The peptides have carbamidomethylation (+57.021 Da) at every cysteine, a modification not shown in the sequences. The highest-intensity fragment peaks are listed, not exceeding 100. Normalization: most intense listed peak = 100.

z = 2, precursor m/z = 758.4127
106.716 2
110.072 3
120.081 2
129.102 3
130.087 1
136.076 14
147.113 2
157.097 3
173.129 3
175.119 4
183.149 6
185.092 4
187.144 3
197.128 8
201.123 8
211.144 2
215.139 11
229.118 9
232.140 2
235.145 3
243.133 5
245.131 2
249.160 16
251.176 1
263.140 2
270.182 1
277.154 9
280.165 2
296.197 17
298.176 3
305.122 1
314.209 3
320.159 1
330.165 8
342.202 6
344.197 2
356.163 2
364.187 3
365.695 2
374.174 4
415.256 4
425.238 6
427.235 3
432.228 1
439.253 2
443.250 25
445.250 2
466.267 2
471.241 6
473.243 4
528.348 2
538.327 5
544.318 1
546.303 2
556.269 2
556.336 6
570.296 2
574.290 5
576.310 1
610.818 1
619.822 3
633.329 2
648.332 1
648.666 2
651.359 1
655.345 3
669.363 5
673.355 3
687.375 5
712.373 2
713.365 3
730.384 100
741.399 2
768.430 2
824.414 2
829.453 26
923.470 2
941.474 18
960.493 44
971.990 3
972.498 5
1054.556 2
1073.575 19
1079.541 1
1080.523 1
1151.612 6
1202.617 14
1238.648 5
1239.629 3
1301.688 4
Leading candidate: LTVEIMVPSSQVGR, 99%
PTMs: none; Calculated monoisotopic mass: 1514.8127 Da; Mass error: -1.2 ppm; Explained intensity: 70%; Bonds covered: 10 of 13; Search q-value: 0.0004; Organism: Psylliodes chrysocephalus; Neutral mass: 1514.811 Da
Labelled peaks: 129.102: internal VG-CO, 157.097: internal VG, 173.129: internal TV-CO, 175.119: y1, 185.092: internal PS, 187.144: a2, 197.128: b2-H2O, 201.123: internal TV, 215.139: b2, 229.118: internal VE, 232.140: y2, 243.133: internal EI, 245.131: internal IM, 296.197: b3-H2O, 314.209: b3, 330.165: internal TVE, 342.202: internal VEI, 356.163: internal EIM-H2O, 365.695: y7++, 374.174: internal EIM, 415.256: a4, 425.238: b4-H2O, 443.250: b4, 473.243: internal VEIM, 538.327: b5-H2O, 546.303: y5, 556.269: internal PSSQVG, 556.336: b5, 633.329: y6, 669.363: b6-H2O, 687.375: b6, 712.373: y7-H2O, 713.365: y7-NH3, 730.384: y7, 768.430: b7-H2O, 829.453: y8, 960.493: y9, 1073.575: y10, 1202.617: y11, 1301.688: y12

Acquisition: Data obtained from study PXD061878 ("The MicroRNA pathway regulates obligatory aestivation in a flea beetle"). The sample originates from Psylliodes chrysocephalus. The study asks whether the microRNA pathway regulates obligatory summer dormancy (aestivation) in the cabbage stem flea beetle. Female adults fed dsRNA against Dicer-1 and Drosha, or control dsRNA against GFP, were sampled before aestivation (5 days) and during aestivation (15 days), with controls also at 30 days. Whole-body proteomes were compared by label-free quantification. Recorded for this sample: material: whole body, adult females (pool of 4). For digestion, trypsin was used. Acquired on Q Exactive with HCD.